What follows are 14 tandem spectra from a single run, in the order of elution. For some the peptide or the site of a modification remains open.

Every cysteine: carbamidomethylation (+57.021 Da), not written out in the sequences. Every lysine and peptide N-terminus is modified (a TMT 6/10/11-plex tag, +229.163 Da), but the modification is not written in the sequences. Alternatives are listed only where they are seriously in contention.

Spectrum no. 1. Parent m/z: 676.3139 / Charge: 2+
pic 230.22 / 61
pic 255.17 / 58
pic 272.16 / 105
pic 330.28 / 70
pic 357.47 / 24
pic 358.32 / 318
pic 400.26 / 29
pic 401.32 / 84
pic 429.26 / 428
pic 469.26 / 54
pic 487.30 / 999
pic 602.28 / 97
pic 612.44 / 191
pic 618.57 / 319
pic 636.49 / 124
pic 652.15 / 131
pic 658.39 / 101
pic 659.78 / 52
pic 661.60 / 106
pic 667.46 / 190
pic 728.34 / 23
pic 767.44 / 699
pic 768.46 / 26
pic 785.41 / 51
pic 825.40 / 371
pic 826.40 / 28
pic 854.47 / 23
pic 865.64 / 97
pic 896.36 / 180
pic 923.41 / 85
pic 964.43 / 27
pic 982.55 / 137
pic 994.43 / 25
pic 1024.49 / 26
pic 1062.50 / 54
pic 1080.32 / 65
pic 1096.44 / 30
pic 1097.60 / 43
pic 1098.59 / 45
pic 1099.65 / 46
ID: QAPGS[Phospho]DSQPR [good, 85%]; or QAPGSDS[Phospho]QPR [speculative, 10%]
Peaks accounted for (top candidate): 255.17 = y2-NH3; 272.16 = y2; 330.28 = a1; 358.32 = b1; 400.26 = y3; 401.32 = a2; 429.26 = b2; 469.26 = y4-H2O; 487.30 = y4; 602.28 = y5; 667.46 = precursor-H2O^2+; 728.34 = y7-H3PO4; 767.44 = b6-H3PO4; 768.46 = b6-H3PO4 M+1; 825.40 = y8-H3PO4; 854.47 = b7-H3PO4; 896.36 = y9-H3PO4; 923.41 = y8; 982.55 = b8-H3PO4; 994.43 = y9; 1062.50 = b8-H2O

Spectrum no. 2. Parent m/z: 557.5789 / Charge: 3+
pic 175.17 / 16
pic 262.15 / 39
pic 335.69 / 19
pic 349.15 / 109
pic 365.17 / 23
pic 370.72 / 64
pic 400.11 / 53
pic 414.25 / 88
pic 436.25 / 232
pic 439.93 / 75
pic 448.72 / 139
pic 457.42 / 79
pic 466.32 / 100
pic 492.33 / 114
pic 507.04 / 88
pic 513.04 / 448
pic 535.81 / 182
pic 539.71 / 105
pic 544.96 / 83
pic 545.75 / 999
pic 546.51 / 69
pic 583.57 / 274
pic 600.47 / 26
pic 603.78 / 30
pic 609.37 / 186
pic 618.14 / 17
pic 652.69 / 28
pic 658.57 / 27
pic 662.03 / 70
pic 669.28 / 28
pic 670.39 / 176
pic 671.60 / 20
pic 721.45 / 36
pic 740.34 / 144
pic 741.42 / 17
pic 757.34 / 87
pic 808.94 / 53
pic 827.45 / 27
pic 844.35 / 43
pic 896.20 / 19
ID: QS[Phospho]SGASSSSFSSSR [tentative, 55%]; or QSS[Phospho]GASSSSFSSSR [tentative, 45%]
Peaks accounted for (top candidate): 175.17 = y1; 262.15 = y2; 349.15 = y3; 436.25 = y4; 448.72 = b7-H2O^2+; 457.42 = y9-H2O^2+; 466.32 = y9^2+; 492.33 = b8-H2O^2+; 535.81 = b9-H2O^2+; 544.96 = b9^2+; 609.37 = b10-H2O^2+; 662.03 = b11^2+; 669.28 = b4; 670.39 = y6; 740.34 = b5; 741.42 = b5 M+1; 757.34 = y7; 827.45 = b6; 844.35 = y8

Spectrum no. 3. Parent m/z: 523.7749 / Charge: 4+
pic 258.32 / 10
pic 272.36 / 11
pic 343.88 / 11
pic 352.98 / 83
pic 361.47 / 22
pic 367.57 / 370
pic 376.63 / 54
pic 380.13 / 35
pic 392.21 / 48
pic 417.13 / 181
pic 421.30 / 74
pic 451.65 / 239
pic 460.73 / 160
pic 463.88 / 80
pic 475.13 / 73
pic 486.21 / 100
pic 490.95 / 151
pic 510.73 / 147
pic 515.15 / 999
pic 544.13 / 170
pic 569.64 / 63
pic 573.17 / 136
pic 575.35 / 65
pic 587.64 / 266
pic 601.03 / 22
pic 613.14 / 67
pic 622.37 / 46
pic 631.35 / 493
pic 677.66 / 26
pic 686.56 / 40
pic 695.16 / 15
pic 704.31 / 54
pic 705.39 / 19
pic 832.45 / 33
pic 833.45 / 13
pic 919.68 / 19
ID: SEEEQS[Phospho]SSSVKK [tentative, 45%]; or SEEEQSS[Phospho]SSVKK [speculative, 20%]; or SEEEQSSS[Phospho]SVKK [speculative, 20%]; or SEEEQSSSS[Phospho]VKK [speculative, 10%]
Peaks accounted for (top candidate): 352.98 = b4^2+; 367.57 = y2^2+; 417.13 = y3^2+ or b5^2+; 460.73 = y4^2+; 463.88 = y8^3+; 575.35 = b3; 587.64 = b8^2+; 704.31 = b4; 705.39 = b4 M+1; 832.45 = b5; 833.45 = b5 M+1; 919.68 = y4

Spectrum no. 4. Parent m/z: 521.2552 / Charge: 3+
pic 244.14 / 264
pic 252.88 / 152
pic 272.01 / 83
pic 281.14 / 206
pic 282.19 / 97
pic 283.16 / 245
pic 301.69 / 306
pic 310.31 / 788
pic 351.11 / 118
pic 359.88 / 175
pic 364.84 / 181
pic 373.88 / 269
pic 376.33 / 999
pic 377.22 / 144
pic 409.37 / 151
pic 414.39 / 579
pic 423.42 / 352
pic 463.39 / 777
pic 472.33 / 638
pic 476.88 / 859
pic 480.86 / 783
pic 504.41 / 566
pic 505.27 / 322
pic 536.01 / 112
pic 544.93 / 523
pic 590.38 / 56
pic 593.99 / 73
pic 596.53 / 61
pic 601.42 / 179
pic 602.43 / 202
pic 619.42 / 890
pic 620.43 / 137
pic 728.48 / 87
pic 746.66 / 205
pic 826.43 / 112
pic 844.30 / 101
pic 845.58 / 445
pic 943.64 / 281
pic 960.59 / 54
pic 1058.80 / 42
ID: S[Phospho]GSESSVDQK [speculative, 35%]; or SGSES[Phospho]SVDQK [speculative, 30%]; or SGS[Phospho]ESSVDQK [speculative, 20%]
Peaks accounted for (top candidate): 252.88 = y2^2+; 310.31 = y3^2+; 359.88 = y4^2+; 373.88 = b6-H3PO4^2+; 376.33 = y1; 377.22 = y1 M+1; 463.39 = b7-H2O^2+; 472.33 = b7^2+; 480.86 = b8-H3PO4^2+; 504.41 = y2; 544.93 = b9-H3PO4^2+; 593.99 = b9^2+; 601.42 = y3-H2O; 602.43 = y3-NH3; 619.42 = y3; 620.43 = y3 M+1; 826.43 = b6-H2O; 844.30 = b6; 943.64 = b7; 960.59 = b8-H3PO4

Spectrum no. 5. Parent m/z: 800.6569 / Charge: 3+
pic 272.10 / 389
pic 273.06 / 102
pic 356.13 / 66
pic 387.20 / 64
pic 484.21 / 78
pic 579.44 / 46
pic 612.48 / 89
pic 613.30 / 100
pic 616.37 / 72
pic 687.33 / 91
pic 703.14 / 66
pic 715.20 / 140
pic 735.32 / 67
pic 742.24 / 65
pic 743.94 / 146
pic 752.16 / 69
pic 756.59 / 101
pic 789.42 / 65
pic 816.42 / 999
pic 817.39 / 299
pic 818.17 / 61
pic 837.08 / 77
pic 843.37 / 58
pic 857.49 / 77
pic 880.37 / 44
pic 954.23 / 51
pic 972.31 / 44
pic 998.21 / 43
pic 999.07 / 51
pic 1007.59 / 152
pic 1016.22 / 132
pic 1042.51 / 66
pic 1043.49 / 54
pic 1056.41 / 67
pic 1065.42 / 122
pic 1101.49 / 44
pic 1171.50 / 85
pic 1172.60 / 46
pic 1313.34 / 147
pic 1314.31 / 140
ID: EQEAEPEEQEEDSSS[Phospho]DPR [tentative, 45%]; or EQEAEPEEQEEDSS[Phospho]SDPR [tentative, 40%]; or EQEAEPEEQEEDS[Phospho]SSDPR [speculative, 15%]
Peaks accounted for (top candidate): 272.10 = y2; 387.20 = y3; 616.37 = b3; 687.33 = b4; 715.20 = b10^2+; 735.32 = y12-H2O^2+; 743.94 = y13-H3PO4^2+; 816.42 = b5; 817.39 = b5 M+1; 837.08 = b12^2+; 843.37 = y7; 857.49 = y14^2+; 880.37 = b13^2+; 954.23 = y8-H2O; 972.31 = y8; 1007.59 = b15^2+; 1016.22 = b16-H3PO4^2+; 1042.51 = b7; 1043.49 = b7 M+1; 1101.49 = y9; 1171.50 = b8; 1172.60 = b8 M+1

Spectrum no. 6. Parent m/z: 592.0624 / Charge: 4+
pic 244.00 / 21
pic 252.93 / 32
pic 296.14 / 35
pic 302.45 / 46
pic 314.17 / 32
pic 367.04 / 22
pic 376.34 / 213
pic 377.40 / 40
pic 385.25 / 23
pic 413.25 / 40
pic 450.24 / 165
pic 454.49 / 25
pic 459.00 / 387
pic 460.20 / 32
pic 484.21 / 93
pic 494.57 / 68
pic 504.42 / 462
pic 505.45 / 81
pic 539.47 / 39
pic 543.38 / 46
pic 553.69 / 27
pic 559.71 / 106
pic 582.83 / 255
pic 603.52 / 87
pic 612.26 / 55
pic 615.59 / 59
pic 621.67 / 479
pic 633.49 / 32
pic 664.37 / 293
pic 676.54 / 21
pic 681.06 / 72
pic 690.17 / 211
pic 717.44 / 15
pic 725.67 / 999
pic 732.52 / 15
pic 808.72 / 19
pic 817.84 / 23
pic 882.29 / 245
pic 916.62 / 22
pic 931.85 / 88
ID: RRPS[Phospho]DENTIAPSEVQK [fair, 80%]; or RRPSDENT[Phospho]IAPSEVQK [speculative, 20%]
Peaks accounted for (top candidate): 252.93 = y2^2+; 302.45 = y3^2+; 367.04 = y4^2+; 376.34 = y1; 377.40 = y1 M+1; 459.00 = y6^2+; 484.21 = b10^3+; 494.57 = y7^2+; 504.42 = y2; 505.45 = y2 M+1; 582.83 = b7^2+; 603.52 = y3; 621.67 = b14^3+; 633.49 = b8^2+; 664.37 = b15^3+; 676.54 = b10-H3PO4^2+; 681.06 = b9-H2O^2+; 690.17 = b9^2+; 725.67 = b10^2+; 732.52 = y4; 882.29 = b13^2+; 916.62 = y6; 931.85 = b14^2+

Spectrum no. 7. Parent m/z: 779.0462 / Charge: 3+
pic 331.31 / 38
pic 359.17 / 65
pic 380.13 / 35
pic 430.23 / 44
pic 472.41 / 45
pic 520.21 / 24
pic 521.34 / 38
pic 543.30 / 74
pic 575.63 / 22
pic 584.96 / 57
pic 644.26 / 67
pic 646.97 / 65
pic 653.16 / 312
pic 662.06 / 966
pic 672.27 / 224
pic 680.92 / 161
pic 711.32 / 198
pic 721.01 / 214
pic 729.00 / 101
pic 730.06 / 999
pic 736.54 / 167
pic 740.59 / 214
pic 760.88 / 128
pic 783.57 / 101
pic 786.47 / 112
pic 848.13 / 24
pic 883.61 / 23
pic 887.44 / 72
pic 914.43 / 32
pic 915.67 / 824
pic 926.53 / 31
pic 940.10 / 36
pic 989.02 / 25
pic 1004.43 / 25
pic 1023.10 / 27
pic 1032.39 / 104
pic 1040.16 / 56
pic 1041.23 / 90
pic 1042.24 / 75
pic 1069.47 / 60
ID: EALENEPGPQGTLSGAGS[Phospho]RR [tentative, 45%]; or EALENEPGPQGTLS[Phospho]GAGSRR [tentative, 40%]; or EALENEPGPQGT[Phospho]LSGAGSRR [speculative, 15%]
Peaks accounted for (top candidate): 359.17 = b1; 430.23 = b2; 472.41 = y10-H3PO4^2+; 521.34 = y10^2+; 543.30 = b3; 584.96 = y12-H3PO4^2+; 662.06 = y14-H3PO4^2+ or y13^2+; 672.27 = b4 or y7-H3PO4; 711.32 = y14^2+; 783.57 = b13^2+ or y16-H3PO4^2+; 786.47 = b5; 848.13 = y17-H3PO4^2+; 887.44 = a6; 915.67 = b6; 940.10 = y19-H3PO4^2+; 989.02 = y19^2+; 1032.39 = b19-H3PO4^2+; 1041.23 = y10; 1042.24 = y10 M+1; 1069.47 = b8

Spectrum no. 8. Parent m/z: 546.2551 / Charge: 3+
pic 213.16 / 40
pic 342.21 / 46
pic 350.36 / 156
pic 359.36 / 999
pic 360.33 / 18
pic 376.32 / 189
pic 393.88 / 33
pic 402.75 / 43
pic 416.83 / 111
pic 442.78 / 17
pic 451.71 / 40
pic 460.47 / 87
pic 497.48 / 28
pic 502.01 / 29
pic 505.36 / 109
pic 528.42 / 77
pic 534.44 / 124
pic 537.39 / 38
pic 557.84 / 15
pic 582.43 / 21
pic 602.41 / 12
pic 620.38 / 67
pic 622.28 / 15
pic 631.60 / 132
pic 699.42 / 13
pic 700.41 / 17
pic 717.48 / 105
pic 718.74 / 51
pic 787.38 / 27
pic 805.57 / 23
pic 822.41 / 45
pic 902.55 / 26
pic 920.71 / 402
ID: SS[Phospho]FSSDPDEK [tentative, 50%]; or S[Phospho]SFSSDPDEK [speculative, 30%]; or SSFS[Phospho]SDPDEK [speculative, 10%]; or SSFSS[Phospho]DPDEK [speculative, 10%]
Peaks accounted for (top candidate): 359.36 = y4^2+ or y1-NH3; 376.32 = y1; 416.83 = y5^2+; 460.47 = y6^2+ or b7-H3PO4^2+; 505.36 = y2; 582.43 = b9-H3PO4^2+; 631.60 = b9^2+ or b3; 717.48 = y4; 787.38 = b5-H2O; 805.57 = b5; 822.41 = b6-H3PO4; 920.71 = b6

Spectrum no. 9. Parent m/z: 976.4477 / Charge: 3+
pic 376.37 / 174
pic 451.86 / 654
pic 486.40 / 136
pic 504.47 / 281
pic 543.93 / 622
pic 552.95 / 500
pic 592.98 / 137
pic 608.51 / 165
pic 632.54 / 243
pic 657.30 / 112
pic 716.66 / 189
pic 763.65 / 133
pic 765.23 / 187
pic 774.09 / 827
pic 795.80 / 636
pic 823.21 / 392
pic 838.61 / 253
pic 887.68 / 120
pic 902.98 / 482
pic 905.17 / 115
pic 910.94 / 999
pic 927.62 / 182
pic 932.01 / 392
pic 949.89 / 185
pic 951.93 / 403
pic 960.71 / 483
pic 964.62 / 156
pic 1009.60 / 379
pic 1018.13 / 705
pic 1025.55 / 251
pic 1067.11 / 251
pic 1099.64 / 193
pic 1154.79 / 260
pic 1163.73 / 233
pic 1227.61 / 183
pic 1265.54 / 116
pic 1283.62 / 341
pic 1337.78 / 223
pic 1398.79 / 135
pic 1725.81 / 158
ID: KSLDS[Phospho]DESEDEEDDYQQK [fair, 75%]; or KS[Phospho]LDSDESEDEEDDYQQK [speculative, 20%]
Peaks accounted for (top candidate): 376.37 = y1; 451.86 = b4^2+; 486.40 = y2-H2O or b5-H3PO4^2+; 504.47 = y2; 543.93 = b6-H3PO4^2+; 592.98 = b6^2+; 608.51 = b7-H3PO4^2+; 632.54 = y3; 716.66 = b9-H3PO4^2+; 774.09 = b10-H3PO4^2+; 795.80 = y4; 823.21 = b10^2+; 838.61 = b11-H3PO4^2+; 887.68 = b11^2+; 902.98 = b12-H3PO4^2+ or b4; 910.94 = y5; 951.93 = b12^2+; 960.71 = b13-H3PO4^2+; 964.62 = y14-H3PO4^2+; 1009.60 = b13^2+; 1018.13 = b14-H3PO4^2+; 1025.55 = y6; 1067.11 = b14^2+; 1099.64 = b15-H3PO4^2+; 1154.79 = y7; 1163.73 = b16-H3PO4^2+; 1227.61 = b17-H3PO4^2+; 1283.62 = y8; 1398.79 = y9; 1725.81 = y12-H2O

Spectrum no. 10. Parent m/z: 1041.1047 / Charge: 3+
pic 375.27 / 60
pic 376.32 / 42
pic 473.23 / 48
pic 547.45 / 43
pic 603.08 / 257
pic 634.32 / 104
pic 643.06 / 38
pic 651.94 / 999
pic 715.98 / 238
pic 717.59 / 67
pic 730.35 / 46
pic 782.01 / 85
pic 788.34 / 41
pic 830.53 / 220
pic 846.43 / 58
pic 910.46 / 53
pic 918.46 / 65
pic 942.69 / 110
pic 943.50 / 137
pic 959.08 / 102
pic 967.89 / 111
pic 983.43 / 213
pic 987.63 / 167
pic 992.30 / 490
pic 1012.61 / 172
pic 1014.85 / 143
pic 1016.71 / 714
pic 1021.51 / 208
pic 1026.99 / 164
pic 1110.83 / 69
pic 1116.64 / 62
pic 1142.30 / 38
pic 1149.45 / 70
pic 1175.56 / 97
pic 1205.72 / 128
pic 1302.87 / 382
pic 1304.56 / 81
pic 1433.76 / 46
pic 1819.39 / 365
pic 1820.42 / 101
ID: WENEEEEEEEEQPPPT[Phospho]PVSGEEGR [good, 90%]
Peaks accounted for: 473.23 = y4-NH3; 547.45 = y5; 603.08 = y12-H3PO4^2+; 634.32 = y6; 643.06 = y12-H2O^2+; 651.94 = y12^2+; 715.98 = y13^2+; 717.59 = b9^2+; 782.01 = b10^2+; 788.34 = b4; 830.53 = y8; 846.43 = b11^2+; 910.46 = b12^2+; 959.08 = b13^2+; 1175.56 = b7; 1205.72 = y11; 1302.87 = y12; 1304.56 = b8; 1433.76 = b9

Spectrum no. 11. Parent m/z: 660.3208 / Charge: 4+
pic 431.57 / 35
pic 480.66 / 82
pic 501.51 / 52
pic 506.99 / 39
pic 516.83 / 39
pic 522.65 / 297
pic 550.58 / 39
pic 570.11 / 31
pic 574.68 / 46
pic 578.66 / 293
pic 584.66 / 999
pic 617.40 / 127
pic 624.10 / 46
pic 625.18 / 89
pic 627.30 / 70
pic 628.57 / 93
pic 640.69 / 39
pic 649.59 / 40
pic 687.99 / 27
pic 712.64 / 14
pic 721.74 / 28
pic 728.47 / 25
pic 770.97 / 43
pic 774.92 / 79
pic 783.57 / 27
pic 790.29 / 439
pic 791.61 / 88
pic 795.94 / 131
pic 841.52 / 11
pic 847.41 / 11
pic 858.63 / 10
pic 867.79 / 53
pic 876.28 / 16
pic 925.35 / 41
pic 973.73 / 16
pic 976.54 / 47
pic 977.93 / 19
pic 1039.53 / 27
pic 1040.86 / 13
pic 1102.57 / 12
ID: GSGFPDGEGS[Phospho]SRRPTLTTFFGR [tentative, 50%]; or GSGFPDGEGSS[Phospho]RRPTLTTFFGR [speculative, 35%]
Peaks accounted for (top candidate): 480.66 = y12^3+; 522.65 = y14-H3PO4^3+; 578.66 = b4; 584.66 = y16-H3PO4^3+; 617.40 = y16^3+; 627.30 = y5; 728.47 = y6; 790.29 = b6; 791.61 = b13-H2O^2+; 976.54 = b8; 1039.53 = y9; 1102.57 = b10-H3PO4

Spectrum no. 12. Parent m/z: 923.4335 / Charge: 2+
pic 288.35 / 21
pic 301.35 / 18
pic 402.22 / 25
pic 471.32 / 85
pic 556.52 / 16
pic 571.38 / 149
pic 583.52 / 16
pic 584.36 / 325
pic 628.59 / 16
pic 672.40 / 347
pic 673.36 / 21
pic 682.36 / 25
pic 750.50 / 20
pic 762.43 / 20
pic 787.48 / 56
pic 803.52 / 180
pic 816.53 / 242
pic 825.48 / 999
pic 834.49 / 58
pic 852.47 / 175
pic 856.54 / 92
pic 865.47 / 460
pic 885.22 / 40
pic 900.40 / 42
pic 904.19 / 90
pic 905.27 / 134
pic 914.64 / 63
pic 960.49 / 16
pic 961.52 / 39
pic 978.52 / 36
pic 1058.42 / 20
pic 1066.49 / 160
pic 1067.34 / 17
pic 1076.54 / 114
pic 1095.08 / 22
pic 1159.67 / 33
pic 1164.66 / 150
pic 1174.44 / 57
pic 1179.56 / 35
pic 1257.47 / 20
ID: ATS[Phospho]LPS[Phospho]LDTPGELR [good, 95%]
Peaks accounted for: 288.35 = y2; 402.22 = b2; 471.32 = b3-H3PO4; 571.38 = y5; 584.36 = b4-H3PO4; 672.40 = y6; 673.36 = y6 M+1; 682.36 = b4; 762.43 = b5-NH3; 787.48 = y7; 900.40 = y8; 914.64 = precursor-H2O^2+; 961.52 = b7-H3PO4; 1066.49 = y10-H3PO4; 1067.34 = y10-H3PO4 M+1; 1076.54 = b8-H3PO4; 1164.66 = y10; 1174.44 = b8; 1179.56 = y11-H3PO4

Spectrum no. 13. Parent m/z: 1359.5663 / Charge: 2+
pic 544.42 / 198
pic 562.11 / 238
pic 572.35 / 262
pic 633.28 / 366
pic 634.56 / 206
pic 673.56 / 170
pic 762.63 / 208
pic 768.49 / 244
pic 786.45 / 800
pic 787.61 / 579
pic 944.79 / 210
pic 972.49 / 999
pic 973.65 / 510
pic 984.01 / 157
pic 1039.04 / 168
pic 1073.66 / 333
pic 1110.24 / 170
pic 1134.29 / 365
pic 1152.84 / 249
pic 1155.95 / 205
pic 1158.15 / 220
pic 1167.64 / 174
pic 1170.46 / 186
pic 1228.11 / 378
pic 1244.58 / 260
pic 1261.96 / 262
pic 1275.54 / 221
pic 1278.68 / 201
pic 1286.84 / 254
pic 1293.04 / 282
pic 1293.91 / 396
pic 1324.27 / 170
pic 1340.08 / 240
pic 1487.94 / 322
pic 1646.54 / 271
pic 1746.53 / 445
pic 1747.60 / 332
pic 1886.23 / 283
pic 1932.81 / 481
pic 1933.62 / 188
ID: DNLTLWTS[Phospho]DTQGDEAEAGEGGEN [tentative, 50%]; or DNLTLWTSDT[Phospho]QGDEAEAGEGGEN [speculative, 35%]
Peaks accounted for (top candidate): 544.42 = a3; 562.11 = y6; 572.35 = b3; 633.28 = y7; 673.56 = b4; 768.49 = b5-H2O; 786.45 = b5; 972.49 = b6; 973.65 = b6 M+1; 1073.66 = b7; 1134.29 = y12; 1746.53 = y17; 1747.60 = y17 M+1; 1932.81 = y18; 1933.62 = y18 M+1

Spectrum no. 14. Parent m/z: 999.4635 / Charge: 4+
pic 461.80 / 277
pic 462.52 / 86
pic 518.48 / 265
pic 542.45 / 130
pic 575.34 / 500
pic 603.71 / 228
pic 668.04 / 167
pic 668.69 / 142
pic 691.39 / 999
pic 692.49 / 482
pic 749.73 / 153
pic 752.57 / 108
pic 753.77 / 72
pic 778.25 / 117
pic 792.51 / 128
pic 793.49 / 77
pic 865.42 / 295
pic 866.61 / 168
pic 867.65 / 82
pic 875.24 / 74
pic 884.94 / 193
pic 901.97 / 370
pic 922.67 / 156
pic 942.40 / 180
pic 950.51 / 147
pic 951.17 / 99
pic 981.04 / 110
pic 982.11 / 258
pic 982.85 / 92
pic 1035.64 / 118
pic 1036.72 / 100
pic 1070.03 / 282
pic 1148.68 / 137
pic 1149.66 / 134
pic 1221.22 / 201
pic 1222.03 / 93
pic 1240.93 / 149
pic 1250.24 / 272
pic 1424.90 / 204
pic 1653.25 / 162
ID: VVNPLIGLLGEYGGDSDY[Phospho]EEEEEEEQTPPPQPR [speculative, 35%]; or VVNPLIGLLGEYGGDS[Phospho]DYEEEEEEEQTPPPQPR [speculative, 35%]; or VVNPLIGLLGEYGGDSDYEEEEEEEQT[Phospho]PPPQPR [speculative, 10%]; or VVNPLIGLLGEY[Phospho]GGDSDYEEEEEEEQTPPPQPR [speculative, 5%]
Peaks accounted for (top candidate): 461.80 = b7^2+; 518.48 = b8^2+; 542.45 = b3; 575.34 = b9^2+; 668.04 = b11^2+; 691.39 = y6; 692.49 = y6 M+1; 752.57 = b5; 792.51 = y7; 793.49 = y7 M+1; 865.42 = b6; 866.61 = b6 M+1; 922.67 = b7; 1035.64 = b8; 1148.68 = b9; 1221.22 = y20^2+

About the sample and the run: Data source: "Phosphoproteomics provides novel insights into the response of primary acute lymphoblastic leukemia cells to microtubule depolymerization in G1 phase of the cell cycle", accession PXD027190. The biological material was derived from Homo sapiens. Experimental condition: strain: ALL-5 primary acute lymphoblastic leukemia cells; material: cells (G1 phase, elutriated); health: acute lymphoblastic leukemia; medium: Iscove's Modified Dulbecco's Medium with supplements; extract: phosphopeptide enriched (TiO2 and Fe-NTA). The sample was digested using trypsin. Instrument = Orbitrap Fusion Lumos. MS2 resolution: low (0.5 m/z tolerance).